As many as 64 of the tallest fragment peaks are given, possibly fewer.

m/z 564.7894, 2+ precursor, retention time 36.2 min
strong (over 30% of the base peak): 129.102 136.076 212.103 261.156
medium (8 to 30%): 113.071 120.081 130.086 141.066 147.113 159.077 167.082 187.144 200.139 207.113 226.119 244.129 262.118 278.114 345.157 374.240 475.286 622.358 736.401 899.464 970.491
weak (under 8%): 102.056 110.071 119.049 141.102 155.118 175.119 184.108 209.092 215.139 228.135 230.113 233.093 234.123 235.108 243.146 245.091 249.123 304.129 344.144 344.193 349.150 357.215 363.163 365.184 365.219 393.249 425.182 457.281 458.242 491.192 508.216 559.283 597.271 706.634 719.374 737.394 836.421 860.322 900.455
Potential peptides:
* ASAYNFTLNK	99%
PTMs: none; Chemical formula: C51H77N13O16; Mass error: +2.8 ppm; Cleavages seen: 8 of 9; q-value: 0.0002; Protein match: DUF4198 domain-containing protein (TPE_0382, S5ZY15); Location: 97-106; Residues the ladder does not order: A1-S2
Labelled peaks: 120.08 imm. F | 129.10 y1-H2O | 130.09 y1-NH3 | 136.08 imm. Y | 141.07 b2-H2O | 147.11 y1 | 159.08 b2 | 187.14 internal TL-CO | 200.14 internal LN-CO | 207.11 internal AY-CO | 212.10 b3-H2O | 215.14 internal TL | 228.14 internal LN | 230.11 b3 | 234.12 internal NF-CO | 235.11 internal AY | 243.15 y2-H2O | 244.13 y2-NH3 | 249.12 internal FT | 261.16 y2 | 262.12 internal NF | 278.11 internal YN | 349.15 internal AYN | 357.22 y3-NH3 | 374.24 y3 | 425.18 internal YNF | 457.28 y4-H2O | 475.29 y4 | 622.36 y5 | 719.37 y6-NH3 | 736.40 y6 | 899.46 y7 | 970.49 y8

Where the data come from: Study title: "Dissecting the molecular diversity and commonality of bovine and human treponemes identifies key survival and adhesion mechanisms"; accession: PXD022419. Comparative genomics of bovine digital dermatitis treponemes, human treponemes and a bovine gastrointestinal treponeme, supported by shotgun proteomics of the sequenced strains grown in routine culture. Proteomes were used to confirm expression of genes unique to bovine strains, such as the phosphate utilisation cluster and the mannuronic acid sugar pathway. Recorded for this sample: organism: Treponema pedis; material: cell pellet. The digest was prepared with trypsin. The peptides were measured on Q Exactive.